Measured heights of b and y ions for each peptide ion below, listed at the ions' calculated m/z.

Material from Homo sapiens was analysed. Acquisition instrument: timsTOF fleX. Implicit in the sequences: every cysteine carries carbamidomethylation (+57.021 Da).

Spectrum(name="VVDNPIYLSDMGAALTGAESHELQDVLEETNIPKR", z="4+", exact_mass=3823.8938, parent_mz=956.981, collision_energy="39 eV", peakList={
    314.171: (617, "b3"),
    400.267: (280, "y3"),
    428.214: (645, "b4"),
    493.767: (813, "y8++"),
    525.267: (421, "b5"),
    638.351: (533, "b6"),
    728.441: (411, "y6"),
    801.414: (486, "b7"),
    857.484: (308, "y7"),
    914.498: (215, "b8"),
    986.527: (103, "y8"),
    1001.530: (346, "b9"),
    1054.535: (1000, "y18++"),
    1083.045: (505, "y19++"),
    1099.611: (346, "y9"),
    1116.557: (299, "b10"),
    1133.569: (411, "y20++"),
    1190.111: (262, "y21++"),
    1198.679: (84, "y10"),
    1225.630: (393, "y22++"),
    1289.659: (448, "y24++"),
    1441.765: (84, "y12")
})

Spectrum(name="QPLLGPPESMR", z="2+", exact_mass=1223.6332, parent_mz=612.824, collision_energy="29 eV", peakList={
    393.191: (844, "y3"),
    522.234: (906, "y4"),
    619.287: (594, "y5"),
    703.414: (609, "b7"),
    716.340: (1000, "y6"),
    773.361: (719, "y7"),
    886.445: (1000, "y8"),
    999.529: (312, "y9"),
    1096.582: (641, "y10")
})

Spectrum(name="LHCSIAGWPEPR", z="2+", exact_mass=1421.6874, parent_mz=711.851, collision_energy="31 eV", peakList={
    251.150: (375, "b2"),
    611.297: (1000, "b5"),
    741.368: (982, "y6"),
    1012.521: (161, "y9"),
    1172.552: (607, "y10")
})

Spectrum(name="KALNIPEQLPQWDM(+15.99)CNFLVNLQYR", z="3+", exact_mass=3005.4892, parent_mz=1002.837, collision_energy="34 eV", peakList={
    338.182: (583, "y2"),
    466.241: (750, "y3"),
    504.298: (619, "b9++"),
    540.350: (738, "b5"),
    579.325: (571, "y4"),
    663.835: (643, "y10++"),
    693.368: (929, "y5"),
    709.893: (1000, "b12++"),
    767.407: (774, "b13++"),
    792.436: (452, "y6"),
    887.906: (655, "y13++"),
    894.504: (322, "b8"),
    920.940: (798, "b15++"),
    977.961: (690, "b16++"),
    1000.461: (750, "y15++"),
    1007.588: (298, "b9"),
    1051.495: (726, "b17++"),
    1052.589: (500, "y8"),
    1057.003: (714, "y16++"),
    1108.037: (774, "b18++"),
    1121.033: (357, "y17++"),
    1157.572: (714, "b19++"),
    1232.700: (595, "b11"),
    1234.080: (607, "y19++"),
    1326.662: (143, "y10"),
    1347.644: (548, "y21++"),
    1473.698: (274, "y11")
})

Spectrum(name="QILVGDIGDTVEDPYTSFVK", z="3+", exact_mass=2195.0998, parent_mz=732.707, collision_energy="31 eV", peakList={
    393.250: (504, "y3"),
    454.302: (183, "b4"),
    480.282: (534, "y4"),
    581.329: (450, "y5"),
    592.795: (1000, "y10++"),
    626.351: (275, "b6"),
    643.319: (427, "y11++"),
    739.435: (374, "b7"),
    744.393: (145, "y6"),
    796.456: (206, "b8"),
    841.445: (397, "y7"),
    911.483: (427, "b9"),
    956.472: (366, "y8"),
    977.986: (420, "y18++"),
    1012.531: (351, "b10"),
    1085.515: (565, "y9"),
    1111.599: (191, "b11"),
    1184.583: (99, "y10")
})

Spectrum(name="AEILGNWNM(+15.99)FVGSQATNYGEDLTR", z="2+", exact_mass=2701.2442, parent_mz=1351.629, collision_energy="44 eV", peakList={
    633.320: (459, "y5"),
    690.342: (721, "y6"),
    784.399: (148, "b7"),
    1139.533: (885, "y10"),
    1291.614: (180, "b11"),
    1510.713: (1000, "y14"),
    1634.763: (148, "b15")
})

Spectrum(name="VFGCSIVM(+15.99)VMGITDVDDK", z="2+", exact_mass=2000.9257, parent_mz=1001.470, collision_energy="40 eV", peakList={
    464.196: (766, "b4"),
    664.312: (1000, "b6"),
    692.310: (610, "y6"),
    763.381: (688, "b7"),
    862.415: (428, "y8"),
    910.416: (740, "b8"),
    993.456: (805, "y9"),
    1140.525: (636, "b10"),
    1239.560: (455, "y11"),
    1338.628: (130, "y12"),
    1538.744: (286, "y14")
})